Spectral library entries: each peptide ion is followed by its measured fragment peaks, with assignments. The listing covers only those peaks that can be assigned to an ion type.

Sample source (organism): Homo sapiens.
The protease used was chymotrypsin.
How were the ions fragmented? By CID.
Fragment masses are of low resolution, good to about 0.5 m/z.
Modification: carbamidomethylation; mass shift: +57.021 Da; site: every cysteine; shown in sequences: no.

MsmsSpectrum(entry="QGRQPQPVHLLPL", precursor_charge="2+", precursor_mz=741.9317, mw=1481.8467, moz=[229.21,571.38,628.02,691.48,695.38,733.24,891.55,1237.72,1254.71], ab=[6,26,82,4,11,100,4,4,8], annotation=["y2","y10++ or b10++","b11++","y6","b6","precursor-H2O++","b8","b11-NH3","b11"])
Estimated confidence: strong, 95%

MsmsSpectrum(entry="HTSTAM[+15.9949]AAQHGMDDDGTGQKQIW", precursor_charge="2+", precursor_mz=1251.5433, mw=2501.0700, moz=[645.40,915.45,917.53,918.51,1029.16,1032.55,1033.54,1052.46,1053.55,1147.55,1148.54,1149.81,1355.53,1356.56,1450.60,1451.69,1470.66,1471.69,1585.66,1586.64], ab=[13,11,50,19,21,36,15,34,8,30,19,100,29,20,19,12,26,18,43,31], annotation=["b6","b9","y8","y8 isotope","b20++","y9","y9 isotope","b10","b10 isotope","y10","y10 isotope","b22++","b13","b13 isotope","y13","y13 isotope","b14","b14 isotope","b15","b15 isotope"])
Estimated confidence: very strong, 99%

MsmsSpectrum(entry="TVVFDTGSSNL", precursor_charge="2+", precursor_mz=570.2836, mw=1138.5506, moz=[201.18,229.21,300.23,333.19,419.29,420.25,447.31,477.27,561.13,578.28,663.35,693.31,720.31,789.33,807.42,840.41,841.39,876.41,894.46,939.39,940.41,1008.48], ab=[10,12,13,6,10,7,16,16,100,17,16,15,7,7,7,25,6,13,12,17,6,14], annotation=["b2","y2-NH3","b3","y3","a4","y4","b4","y5","precursor-H2O++","y6","b6","y7","b7","b8-H2O","b8","y8","y8 isotope","b9-H2O","b9","y9","y9 isotope","b10"])
Estimated confidence: very strong, 99%

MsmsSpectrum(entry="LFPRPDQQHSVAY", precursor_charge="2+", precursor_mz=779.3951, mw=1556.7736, moz=[514.40,560.36,576.40,603.83,649.43,653.48,688.92,726.43,727.55,770.58,832.40,854.53,982.50,1044.53,1119.60,1297.61], ab=[9,14,6,22,37,49,100,17,6,29,5,4,13,6,10,6], annotation=["b4","b9++","y5","b10++","y11++","b11++","b12++","b6","b6 isotope","precursor-H2O++","y7","b7","b8","y9","b9","y11"])
Estimated confidence: very strong, 99%